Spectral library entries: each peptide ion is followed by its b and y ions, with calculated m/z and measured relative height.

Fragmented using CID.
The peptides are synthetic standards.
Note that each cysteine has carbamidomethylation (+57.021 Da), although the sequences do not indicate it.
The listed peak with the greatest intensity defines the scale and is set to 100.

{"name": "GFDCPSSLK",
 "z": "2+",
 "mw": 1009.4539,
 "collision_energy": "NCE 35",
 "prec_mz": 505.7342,
 "m_z": [806.371, 531.314, 691.344, 403.689, 205.097, 320.124, 480.155, 864.356, 347.229, 477.223, 664.240, 751.272, 260.197, 434.261, 346.176, 577.208],
 "I": [100, 46, 39, 28, 24, 19, 18, 7, 6, 5, 4, 4, 3, 2, 1, 1],
 "assignment": ["y7", "y5", "y6", "y7^2", "b2", "b3", "b4", "b8", "y3", "y8^2", "b6", "b7", "y2", "y4", "y6^2", "b5"]}

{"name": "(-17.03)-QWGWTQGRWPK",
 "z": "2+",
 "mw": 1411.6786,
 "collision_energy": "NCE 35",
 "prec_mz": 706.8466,
 "m_z": [872.474, 643.367, 1169.528, 983.448, 771.426, 558.291, 244.166, 541.219, 642.267, 436.741, 529.780, 430.245, 586.346, 355.140, 633.794, 298.119, 827.347, 585.267, 386.217, 651.331, 1058.553, 1115.574, 1266.580, 770.326],
 "I": [100, 89, 89, 53, 46, 35, 32, 29, 22, 20, 15, 14, 12, 9, 9, 6, 5, 4, 2, 2, 2, 2, 2, 1],
 "assignment": ["y7", "y5", "b9", "b8", "y6", "y9^2", "y2", "b4", "b5", "y7^2", "y8^2", "y3", "y4", "b3", "b10^2", "b2", "b7", "b9^2", "y6^2", "y10^2", "y8", "y9", "b10", "b6"]}

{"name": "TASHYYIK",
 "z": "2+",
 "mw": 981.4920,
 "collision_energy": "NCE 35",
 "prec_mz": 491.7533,
 "m_z": [405.711, 810.414, 836.394, 723.382, 397.183, 586.324, 441.229, 362.158, 173.092, 423.260, 560.246, 147.113, 260.124, 881.452, 418.701],
 "I": [100, 59, 30, 27, 19, 19, 15, 13, 10, 7, 7, 6, 6, 3, 2],
 "assignment": ["y6^2", "y6", "b7", "y5", "b4", "y4", "y7^2", "b6^2", "b2", "y3", "b5", "y1", "b3", "y7", "b7^2"]}

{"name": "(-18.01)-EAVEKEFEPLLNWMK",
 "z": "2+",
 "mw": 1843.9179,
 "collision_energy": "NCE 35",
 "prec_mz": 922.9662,
 "m_z": [901.496, 1177.607, 1306.650, 1030.539, 668.325, 717.876, 691.360, 944.436, 784.393, 578.276, 1267.657, 1154.573, 815.393, 1381.700, 782.397, 464.233, 539.282, 831.932, 867.450, 849.913, 515.773, 804.444, 1567.779, 1698.820, 411.187, 634.332, 653.829, 1041.489, 1434.745, 408.200, 521.248, 577.790, 278.153, 282.145, 451.252, 472.722, 589.307],
 "I": [100, 39, 36, 27, 22, 21, 19, 19, 18, 16, 16, 14, 13, 12, 11, 10, 9, 9, 9, 8, 6, 5, 5, 5, 4, 4, 4, 4, 4, 3, 3, 3, 2, 2, 2, 2, 2],
 "assignment": ["y7", "y9", "y10", "y8", "b6", "y11^2", "y5", "b8", "b13^2", "y4", "b11", "b10", "b7", "b12", "y12^2", "y3", "b5", "y13^2", "y14^2", "b14^2", "y8^2", "y6", "b13", "b14", "b4", "b11^2", "y10^2", "b9", "y11", "b7^2", "b9^2", "b10^2", "y2", "b3", "y7^2", "b8^2", "y9^2"]}

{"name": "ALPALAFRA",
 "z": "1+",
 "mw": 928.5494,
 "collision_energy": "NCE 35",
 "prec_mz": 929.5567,
 "m_z": [858.520, 840.509, 353.218, 537.340, 745.436, 466.302, 684.408, 282.181, 577.346, 393.224, 464.262],
 "I": [100, 28, 12, 11, 8, 6, 6, 5, 3, 2, 2],
 "assignment": ["y8", "b8", "b4", "b6", "y7", "b5", "b7", "b3", "y5", "y3", "y4"]}

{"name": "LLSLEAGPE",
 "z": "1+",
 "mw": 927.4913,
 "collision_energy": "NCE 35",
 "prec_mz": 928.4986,
 "m_z": [684.393, 627.371, 556.334, 702.330, 502.214, 615.298, 373.172, 815.415, 781.445, 302.135, 314.207, 427.292],
 "I": [100, 46, 27, 19, 17, 14, 12, 12, 10, 4, 4, 3],
 "assignment": ["b7", "b6", "b5", "y7", "y5", "y6", "y4", "y8", "b8", "y3", "b3", "b4"]}

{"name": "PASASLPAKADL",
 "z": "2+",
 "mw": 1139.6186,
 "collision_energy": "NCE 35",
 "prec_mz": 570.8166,
 "m_z": [614.351, 505.269, 814.467, 972.536, 527.282, 727.435, 486.772, 885.504, 327.166, 256.129, 414.198, 446.261, 823.467, 447.756, 894.504, 1009.531, 1043.573, 247.129, 517.298, 695.372, 169.097, 318.166, 412.237, 624.335],
 "I": [100, 88, 27, 26, 22, 19, 9, 8, 7, 6, 6, 6, 6, 5, 5, 5, 5, 3, 3, 3, 2, 2, 2, 1],
 "assignment": ["y6", "b11^2", "y8", "y10", "b6", "y7", "y10^2", "y9", "b4", "b3", "b5", "y4", "b9", "b10^2", "b10", "b11", "y11", "y2", "y5", "b8", "b2", "y3", "b9^2", "b7"]}

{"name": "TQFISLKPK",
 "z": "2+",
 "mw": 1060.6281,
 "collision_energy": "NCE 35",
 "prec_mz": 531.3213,
 "m_z": [832.529, 230.114, 685.461, 572.377, 377.182, 244.166, 372.261, 485.345, 490.266, 690.382, 480.797, 416.768, 577.298, 818.477],
 "I": [100, 36, 34, 32, 22, 10, 9, 7, 7, 6, 5, 3, 3, 3],
 "assignment": ["y7", "b2", "y6", "y5", "b3", "y2", "y3", "y4", "b4", "b6", "y8^2", "y7^2", "b5", "b7"]}

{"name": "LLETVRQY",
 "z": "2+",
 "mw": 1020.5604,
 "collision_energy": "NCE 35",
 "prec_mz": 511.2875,
 "m_z": [795.400, 666.357, 227.175, 466.241, 565.309, 712.435, 840.494, 356.218, 420.751, 398.203, 556.334, 457.266, 454.745, 182.081, 310.140, 908.484],
 "I": [100, 39, 34, 29, 16, 15, 14, 11, 11, 9, 8, 7, 6, 5, 5, 4],
 "assignment": ["y6", "y5", "b2", "y3", "y4", "b6", "b7", "b3", "b7^2", "y6^2", "b5", "b4", "y7^2", "y1", "y2", "y7"]}